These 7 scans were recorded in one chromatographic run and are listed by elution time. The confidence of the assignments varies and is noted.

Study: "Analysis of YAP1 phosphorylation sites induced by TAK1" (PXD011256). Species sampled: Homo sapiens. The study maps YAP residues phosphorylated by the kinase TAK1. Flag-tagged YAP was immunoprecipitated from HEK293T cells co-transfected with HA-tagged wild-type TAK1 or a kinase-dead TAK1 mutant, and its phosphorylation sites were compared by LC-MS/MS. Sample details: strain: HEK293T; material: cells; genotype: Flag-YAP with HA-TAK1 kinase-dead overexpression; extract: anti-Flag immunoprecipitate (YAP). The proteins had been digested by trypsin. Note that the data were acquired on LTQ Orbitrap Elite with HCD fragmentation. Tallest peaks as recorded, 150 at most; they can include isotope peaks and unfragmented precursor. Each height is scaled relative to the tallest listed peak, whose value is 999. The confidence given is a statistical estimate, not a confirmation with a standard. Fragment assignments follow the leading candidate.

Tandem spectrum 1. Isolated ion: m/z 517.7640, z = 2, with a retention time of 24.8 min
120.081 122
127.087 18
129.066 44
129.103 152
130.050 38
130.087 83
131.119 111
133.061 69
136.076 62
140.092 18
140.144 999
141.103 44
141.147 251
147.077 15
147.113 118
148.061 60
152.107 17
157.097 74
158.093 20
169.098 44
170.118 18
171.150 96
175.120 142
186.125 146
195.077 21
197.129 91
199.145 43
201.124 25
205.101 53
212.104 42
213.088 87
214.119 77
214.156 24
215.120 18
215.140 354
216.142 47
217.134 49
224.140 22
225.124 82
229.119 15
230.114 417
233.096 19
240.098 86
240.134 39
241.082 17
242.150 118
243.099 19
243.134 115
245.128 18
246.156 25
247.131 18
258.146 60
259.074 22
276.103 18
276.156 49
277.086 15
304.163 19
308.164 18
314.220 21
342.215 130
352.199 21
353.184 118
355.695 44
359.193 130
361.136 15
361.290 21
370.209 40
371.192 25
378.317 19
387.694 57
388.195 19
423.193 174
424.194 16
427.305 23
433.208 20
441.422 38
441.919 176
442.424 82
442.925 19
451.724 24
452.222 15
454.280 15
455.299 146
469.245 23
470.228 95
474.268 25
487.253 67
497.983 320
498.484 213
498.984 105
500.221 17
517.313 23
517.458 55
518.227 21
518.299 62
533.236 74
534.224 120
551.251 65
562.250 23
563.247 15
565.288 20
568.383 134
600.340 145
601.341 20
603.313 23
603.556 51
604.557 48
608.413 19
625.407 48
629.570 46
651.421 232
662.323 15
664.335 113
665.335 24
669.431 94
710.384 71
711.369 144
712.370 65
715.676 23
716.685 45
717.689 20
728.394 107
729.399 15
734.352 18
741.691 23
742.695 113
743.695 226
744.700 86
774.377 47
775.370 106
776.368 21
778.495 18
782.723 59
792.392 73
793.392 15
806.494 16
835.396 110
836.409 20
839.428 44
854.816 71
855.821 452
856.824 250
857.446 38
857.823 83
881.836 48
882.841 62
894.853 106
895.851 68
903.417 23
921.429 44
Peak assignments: 147.113 y1, 276.156 y2, 423.193 y3, 551.251 y4, 664.335 y5, 792.392 y6, 921.429 y7, 243.134 b2, 371.192 b3, 129.103 y1-H2O, 130.087 y1-NH3, 258.146 y2-H2O, 359.193 y3-CH4SO, 487.253 y4-CH4SO, 533.236 y4-H2O, 534.224 y4-NH3, 600.340 y5-CH4SO, 728.394 y6-CH4SO, 774.377 y6-H2O, 775.370 y6-NH3, 387.694 y6-H2O^2+, 903.417 y7-H2O, 225.124 b2-H2O, 353.184 b3-H2O, 215.140 a2, 370.209 int QLQ, 518.227 int LQM(ox)E, 216.142 a2 isotope, 388.195 y6-H2O^2+ isotope, 424.194 y3 isotope, 601.341 y5-CH4SO isotope, 665.335 y5 isotope, 729.399 y6-CH4SO isotope, 776.368 y6-NH3 isotope, 793.392 y6 isotope
Possible peptides: {"LQ(deam)QLQM(ox)EK": "95%"}
Theoretical neutral mass: 1033.5114 Da
Error: +2.0 ppm
Neutral mass: 1033.513 Da

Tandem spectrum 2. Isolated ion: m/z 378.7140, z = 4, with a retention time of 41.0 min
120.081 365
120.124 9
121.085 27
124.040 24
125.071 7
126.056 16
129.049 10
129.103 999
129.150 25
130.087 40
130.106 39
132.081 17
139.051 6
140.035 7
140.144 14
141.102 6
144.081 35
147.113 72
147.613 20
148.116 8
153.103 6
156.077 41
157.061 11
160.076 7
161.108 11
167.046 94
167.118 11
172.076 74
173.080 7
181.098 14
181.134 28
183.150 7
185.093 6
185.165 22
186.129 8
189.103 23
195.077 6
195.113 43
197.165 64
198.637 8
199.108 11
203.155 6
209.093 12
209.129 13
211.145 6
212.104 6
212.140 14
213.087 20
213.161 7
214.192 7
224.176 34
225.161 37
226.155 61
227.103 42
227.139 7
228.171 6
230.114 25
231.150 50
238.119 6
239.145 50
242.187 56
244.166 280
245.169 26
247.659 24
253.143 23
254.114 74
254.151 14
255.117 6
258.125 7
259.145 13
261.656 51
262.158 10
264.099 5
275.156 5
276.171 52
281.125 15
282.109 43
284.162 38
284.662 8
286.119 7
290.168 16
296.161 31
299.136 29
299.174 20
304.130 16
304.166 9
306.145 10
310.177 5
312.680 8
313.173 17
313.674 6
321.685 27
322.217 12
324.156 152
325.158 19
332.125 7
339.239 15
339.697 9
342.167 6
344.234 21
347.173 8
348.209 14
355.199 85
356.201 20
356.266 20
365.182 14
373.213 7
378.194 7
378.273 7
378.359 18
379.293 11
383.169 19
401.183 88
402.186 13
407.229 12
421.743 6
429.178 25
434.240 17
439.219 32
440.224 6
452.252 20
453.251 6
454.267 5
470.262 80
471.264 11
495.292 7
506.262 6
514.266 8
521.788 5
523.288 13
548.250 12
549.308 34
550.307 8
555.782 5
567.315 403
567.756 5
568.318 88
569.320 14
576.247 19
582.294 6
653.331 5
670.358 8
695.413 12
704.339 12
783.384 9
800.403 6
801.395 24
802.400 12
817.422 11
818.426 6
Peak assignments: 147.113 y1, 244.166 y2, 373.213 y3, 470.262 y4, 567.315 y5, 284.162 y5^2+, 695.413 y6, 348.209 y6^2+, 421.743 y7^2+, 242.187 b2, 339.239 b3, 523.288 b5, 670.358 b6, 817.422 b7, 521.788 b9^2+, 129.103 y1-H2O, 130.087 y1-NH3, 226.155 y2-H2O, 227.139 y2-NH3, 355.199 y3-H2O, 452.252 y4-H2O, 549.308 y5-H2O, 275.156 y5-H2O^2+, 339.697 y6-NH3^2+, 224.176 b2-H2O, 225.161 b2-NH3, 322.217 b3-NH3, 506.262 b5-NH3, 253.143 b5-H2O^2+, 653.331 b6-NH3, 800.403 b7-NH3, 214.192 a2, 495.292 a5, 264.099 int PD(-h2o)S-H2O, 282.109 int PD(-h2o)S, 306.145 int PPE-H2O, 324.156 int PPE, 332.125 int D(-h2o)SF, 429.178 int PD(-h2o)SF, 576.247 int PD(-h2o)SFF, 704.339 int PD(-h2o)SFFK, 120.081 immonium F, 121.085 immonium F isotope, 130.106 y1-H2O isotope, 148.116 y1 isotope, 245.169 y2 isotope, 284.662 y5^2+ isotope, 325.158 int PPE isotope, 356.201 y3-H2O isotope, 453.251 y4-H2O isotope, 471.264 y4 isotope, 550.307 y5-H2O isotope, 568.318 y5 isotope, 569.320 y5 2nd isotope, 818.426 b7 isotope
Possible peptides: {"KLPD(-h2o)SFFKPPEPK": "55%", "KLPDS(-h2o)FFKPPEPK": "35%"}
Neutral mass: 1510.827 Da

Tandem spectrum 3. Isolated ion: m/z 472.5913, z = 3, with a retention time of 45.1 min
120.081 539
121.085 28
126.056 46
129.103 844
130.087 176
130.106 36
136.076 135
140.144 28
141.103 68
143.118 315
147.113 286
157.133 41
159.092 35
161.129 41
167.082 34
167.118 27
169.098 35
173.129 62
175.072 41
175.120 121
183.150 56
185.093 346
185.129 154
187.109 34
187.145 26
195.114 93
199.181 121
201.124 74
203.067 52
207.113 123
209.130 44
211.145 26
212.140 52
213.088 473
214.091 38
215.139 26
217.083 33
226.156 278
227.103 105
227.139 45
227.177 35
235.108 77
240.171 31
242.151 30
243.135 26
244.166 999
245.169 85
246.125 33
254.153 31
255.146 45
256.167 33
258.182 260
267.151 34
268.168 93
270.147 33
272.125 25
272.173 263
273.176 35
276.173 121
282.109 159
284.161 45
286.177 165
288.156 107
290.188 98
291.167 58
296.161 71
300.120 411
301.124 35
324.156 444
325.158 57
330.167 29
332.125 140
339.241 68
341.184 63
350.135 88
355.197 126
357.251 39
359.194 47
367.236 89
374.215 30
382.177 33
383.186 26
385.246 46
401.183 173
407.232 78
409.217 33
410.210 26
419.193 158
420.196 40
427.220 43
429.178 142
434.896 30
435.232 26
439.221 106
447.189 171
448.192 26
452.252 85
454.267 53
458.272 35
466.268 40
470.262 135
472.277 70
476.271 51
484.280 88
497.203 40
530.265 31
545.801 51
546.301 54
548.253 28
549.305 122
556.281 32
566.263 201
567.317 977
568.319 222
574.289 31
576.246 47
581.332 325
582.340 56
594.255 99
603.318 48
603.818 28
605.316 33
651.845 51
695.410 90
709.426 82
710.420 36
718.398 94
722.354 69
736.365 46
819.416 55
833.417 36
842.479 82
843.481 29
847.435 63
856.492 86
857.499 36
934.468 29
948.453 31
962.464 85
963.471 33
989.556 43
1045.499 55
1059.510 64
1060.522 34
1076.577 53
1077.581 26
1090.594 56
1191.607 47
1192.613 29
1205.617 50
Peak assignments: none made
Possible peptides: no peptide assigned
Neutral mass: 1414.752 Da

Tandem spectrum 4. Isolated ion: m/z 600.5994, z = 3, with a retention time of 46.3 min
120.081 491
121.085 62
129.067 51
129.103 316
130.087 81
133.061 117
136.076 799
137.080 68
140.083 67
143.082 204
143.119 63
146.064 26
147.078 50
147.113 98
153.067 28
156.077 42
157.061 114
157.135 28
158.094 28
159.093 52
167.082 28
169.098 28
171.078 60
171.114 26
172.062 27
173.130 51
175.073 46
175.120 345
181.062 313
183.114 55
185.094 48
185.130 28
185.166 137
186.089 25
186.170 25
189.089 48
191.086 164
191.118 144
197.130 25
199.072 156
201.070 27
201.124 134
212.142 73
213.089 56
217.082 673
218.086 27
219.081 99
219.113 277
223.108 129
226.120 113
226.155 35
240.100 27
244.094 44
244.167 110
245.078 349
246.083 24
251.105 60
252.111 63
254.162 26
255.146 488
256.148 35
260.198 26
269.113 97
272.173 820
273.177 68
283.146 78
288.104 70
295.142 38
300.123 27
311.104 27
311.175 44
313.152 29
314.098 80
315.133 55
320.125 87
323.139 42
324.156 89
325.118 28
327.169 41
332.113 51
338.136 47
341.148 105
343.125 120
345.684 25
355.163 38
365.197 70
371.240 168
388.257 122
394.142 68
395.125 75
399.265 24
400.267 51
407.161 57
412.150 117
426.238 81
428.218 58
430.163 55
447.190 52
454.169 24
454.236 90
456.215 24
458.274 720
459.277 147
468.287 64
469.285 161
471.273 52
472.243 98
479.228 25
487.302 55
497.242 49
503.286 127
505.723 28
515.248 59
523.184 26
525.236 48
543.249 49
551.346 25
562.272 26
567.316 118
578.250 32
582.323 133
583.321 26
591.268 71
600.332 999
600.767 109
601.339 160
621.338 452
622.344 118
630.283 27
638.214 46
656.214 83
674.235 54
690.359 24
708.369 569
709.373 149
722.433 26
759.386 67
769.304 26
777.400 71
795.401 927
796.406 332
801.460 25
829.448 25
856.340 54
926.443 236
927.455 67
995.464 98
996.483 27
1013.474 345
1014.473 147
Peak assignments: none made
Possible peptides: no peptide assigned
Neutral mass: 1798.776 Da

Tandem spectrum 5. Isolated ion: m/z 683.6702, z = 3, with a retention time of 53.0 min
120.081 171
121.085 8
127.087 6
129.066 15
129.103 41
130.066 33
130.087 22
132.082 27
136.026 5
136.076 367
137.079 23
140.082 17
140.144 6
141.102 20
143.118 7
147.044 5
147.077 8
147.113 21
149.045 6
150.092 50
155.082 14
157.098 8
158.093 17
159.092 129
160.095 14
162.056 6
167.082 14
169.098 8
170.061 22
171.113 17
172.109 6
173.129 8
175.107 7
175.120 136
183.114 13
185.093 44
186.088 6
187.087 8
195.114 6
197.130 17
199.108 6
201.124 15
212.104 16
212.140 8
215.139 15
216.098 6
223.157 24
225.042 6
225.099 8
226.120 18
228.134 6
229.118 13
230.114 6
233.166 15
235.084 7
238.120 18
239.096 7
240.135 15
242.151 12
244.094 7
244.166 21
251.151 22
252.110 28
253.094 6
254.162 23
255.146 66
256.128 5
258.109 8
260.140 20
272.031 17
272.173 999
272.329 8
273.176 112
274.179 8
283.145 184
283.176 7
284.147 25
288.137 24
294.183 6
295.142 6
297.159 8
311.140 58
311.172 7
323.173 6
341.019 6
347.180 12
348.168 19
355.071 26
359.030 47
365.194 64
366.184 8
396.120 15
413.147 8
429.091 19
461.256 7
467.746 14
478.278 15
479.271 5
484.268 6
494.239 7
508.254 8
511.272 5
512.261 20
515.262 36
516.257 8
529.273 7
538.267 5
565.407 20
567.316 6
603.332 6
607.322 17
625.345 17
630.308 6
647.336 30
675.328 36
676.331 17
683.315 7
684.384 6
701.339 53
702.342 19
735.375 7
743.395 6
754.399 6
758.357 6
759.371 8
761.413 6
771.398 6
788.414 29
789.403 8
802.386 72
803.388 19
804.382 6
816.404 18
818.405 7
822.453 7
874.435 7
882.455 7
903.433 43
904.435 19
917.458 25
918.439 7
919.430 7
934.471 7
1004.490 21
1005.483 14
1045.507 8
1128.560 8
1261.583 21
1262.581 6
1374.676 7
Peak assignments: none made
Possible peptides: unknown
Neutral mass: 2047.989 Da

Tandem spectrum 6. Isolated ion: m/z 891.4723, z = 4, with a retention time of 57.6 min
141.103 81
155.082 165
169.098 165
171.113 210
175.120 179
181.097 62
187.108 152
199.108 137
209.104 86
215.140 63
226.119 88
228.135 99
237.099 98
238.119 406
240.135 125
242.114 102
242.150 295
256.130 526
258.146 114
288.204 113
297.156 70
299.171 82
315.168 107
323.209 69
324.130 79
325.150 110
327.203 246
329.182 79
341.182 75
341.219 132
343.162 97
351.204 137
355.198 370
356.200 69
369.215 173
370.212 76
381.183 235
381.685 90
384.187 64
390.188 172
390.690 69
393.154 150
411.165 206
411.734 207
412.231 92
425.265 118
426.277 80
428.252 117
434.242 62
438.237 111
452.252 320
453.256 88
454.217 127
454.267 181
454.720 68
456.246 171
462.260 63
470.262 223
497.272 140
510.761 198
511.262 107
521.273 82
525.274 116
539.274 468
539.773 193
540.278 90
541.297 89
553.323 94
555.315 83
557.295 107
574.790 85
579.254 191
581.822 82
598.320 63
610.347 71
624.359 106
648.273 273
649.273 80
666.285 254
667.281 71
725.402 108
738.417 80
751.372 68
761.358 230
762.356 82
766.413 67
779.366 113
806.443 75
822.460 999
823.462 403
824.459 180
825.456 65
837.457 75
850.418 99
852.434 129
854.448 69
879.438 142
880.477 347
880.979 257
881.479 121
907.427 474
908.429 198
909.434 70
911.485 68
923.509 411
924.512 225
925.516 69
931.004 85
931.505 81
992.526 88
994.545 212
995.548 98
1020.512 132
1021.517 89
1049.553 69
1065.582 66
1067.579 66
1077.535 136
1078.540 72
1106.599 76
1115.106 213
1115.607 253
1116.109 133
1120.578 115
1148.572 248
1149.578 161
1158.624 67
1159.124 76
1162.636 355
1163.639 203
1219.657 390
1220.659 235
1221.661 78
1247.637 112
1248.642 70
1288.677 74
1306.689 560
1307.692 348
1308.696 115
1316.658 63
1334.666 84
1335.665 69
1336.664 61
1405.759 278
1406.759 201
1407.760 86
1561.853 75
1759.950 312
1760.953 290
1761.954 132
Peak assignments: 175.120 y1, 288.204 y2, 425.265 y3, 553.323 y4, 624.359 y5, 725.402 y6, 822.460 y7, 411.734 y7^2+, 923.509 y8, 462.260 y8^2+, 994.545 y9, 1065.582 y10, 1162.636 y11, 581.822 y11^2+, 1219.657 y12, 1306.689 y13, 1405.759 y14, 1561.853 y16, 1759.950 y18, 880.477 y18^2+, 931.004 y19^2+, 1115.106 y23^2+, 1158.624 y24^2+, 209.104 b2, 324.130 b3, 411.165 b4, 579.254 b6, 666.285 b7, 779.366 b8, 390.188 b8^2+, 907.427 b9, 454.217 b9^2+, 1020.512 b10, 510.761 b10^2+, 1077.535 b11, 539.274 b11^2+, 1148.572 b12, 574.790 b12^2+, 1247.637 b13, 1334.666 b14, 1288.677 y13-H2O, 393.154 b4-H2O, 648.273 b7-H2O, 761.358 b8-H2O, 381.183 b8-H2O^2+, 1316.658 b14-H2O, 1120.578 b24-NH3^2+, 751.372 a8, 879.438 a9, 141.103 int PA-CO, 155.082 int PG, 169.098 int PA, 171.113 int LG, 181.097 int TP-H2O, 187.108 int VS, 199.108 int TP, 215.140 int TL, 226.119 int GPA, 228.135 int GAV, 238.119 int SPA-H2O, 240.135 int PAA, 242.114 int SPG, 242.150 int LQ, 256.130 int SPA, 258.146 int AVS, 297.156 int GPAA, 299.171 int QLG, 315.168 int GAVS, 329.182 int SLQ, 341.182 int VSPG, 341.219 int LGAV, 343.162 int SPAS, 355.198 int AVSP, 369.215 int PASL, 370.212 int QLGA, 438.237 int PAATP, 454.267 int PTGVV, 470.262 int PGTLT, 497.272 int PASLQ, 541.297 int PTGVVS, 356.200 int AVSP isotope, 381.685 b8-H2O^2+ isotope, 390.690 b8^2+ isotope, 454.720 b9^2+ isotope, 511.262 b10^2+ isotope, 539.773 b11^2+ isotope, 540.278 b11^2+ 2nd isotope, 649.273 b7-H2O isotope, 762.356 b8-H2O isotope, 823.462 y7 isotope, 824.459 y7 2nd isotope, 825.456 y7 3rd isotope, 880.979 y18^2+ isotope, 881.479 y18^2+ 2nd isotope, 908.429 b9 isotope, 909.434 b9 2nd isotope, 924.512 y8 isotope, 925.516 y8 2nd isotope, 931.505 y19^2+ isotope, 995.548 y9 isotope, 1021.517 b10 isotope, 1078.540 b11 isotope, 1115.607 y23^2+ isotope, 1116.109 y23^2+ 2nd isotope, 1149.578 b12 isotope, 1159.124 y24^2+ isotope, 1163.639 y11 isotope, 1220.659 y12 isotope, 1221.661 y12 2nd isotope, 1248.642 b13 isotope, 1307.692 y13 isotope, 1308.696 y13 2nd isotope, 1335.665 b14 isotope, 1336.664 b14 2nd isotope, 1406.759 y14 isotope, 1407.760 y14 2nd isotope, 1760.953 y18 isotope, 1761.954 y18 2nd isotope
Possible peptides: {"AHS(fo)SPASLQLGAVSPGTLTPTGVVSGPAATPTAQHLR": "55%", "(fo)-AHSSPASLQLGAVSPGTLTPTGVVSGPAATPTAQHLR": "15%"}
Neutral mass: 3561.860 Da

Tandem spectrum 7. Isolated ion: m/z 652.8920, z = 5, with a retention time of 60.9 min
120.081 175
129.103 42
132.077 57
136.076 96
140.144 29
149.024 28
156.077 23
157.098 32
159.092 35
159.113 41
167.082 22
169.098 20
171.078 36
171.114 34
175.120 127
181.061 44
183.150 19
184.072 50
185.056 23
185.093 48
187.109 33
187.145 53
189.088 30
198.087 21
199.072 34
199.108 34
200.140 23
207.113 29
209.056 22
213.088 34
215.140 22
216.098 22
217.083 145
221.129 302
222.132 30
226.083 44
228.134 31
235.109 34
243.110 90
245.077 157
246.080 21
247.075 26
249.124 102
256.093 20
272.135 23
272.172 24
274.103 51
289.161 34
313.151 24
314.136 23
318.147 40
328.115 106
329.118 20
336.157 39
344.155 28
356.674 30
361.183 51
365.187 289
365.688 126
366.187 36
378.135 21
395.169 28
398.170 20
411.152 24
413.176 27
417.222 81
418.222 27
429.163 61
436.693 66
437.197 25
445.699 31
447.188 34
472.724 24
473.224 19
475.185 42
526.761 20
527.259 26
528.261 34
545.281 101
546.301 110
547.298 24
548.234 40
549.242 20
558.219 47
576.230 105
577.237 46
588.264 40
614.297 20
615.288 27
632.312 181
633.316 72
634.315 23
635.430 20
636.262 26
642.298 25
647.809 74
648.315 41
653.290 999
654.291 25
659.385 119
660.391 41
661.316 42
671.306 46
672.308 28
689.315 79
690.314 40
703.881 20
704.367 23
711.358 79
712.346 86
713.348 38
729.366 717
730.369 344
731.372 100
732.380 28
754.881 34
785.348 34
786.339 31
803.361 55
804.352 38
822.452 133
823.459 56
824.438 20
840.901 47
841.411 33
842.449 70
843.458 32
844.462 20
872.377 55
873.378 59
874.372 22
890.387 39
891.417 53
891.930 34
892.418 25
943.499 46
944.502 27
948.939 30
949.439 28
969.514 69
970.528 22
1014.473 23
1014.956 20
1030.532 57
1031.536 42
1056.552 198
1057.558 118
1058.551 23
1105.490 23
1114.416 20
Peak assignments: none made
Possible peptides: unknown
Neutral mass: 3259.424 Da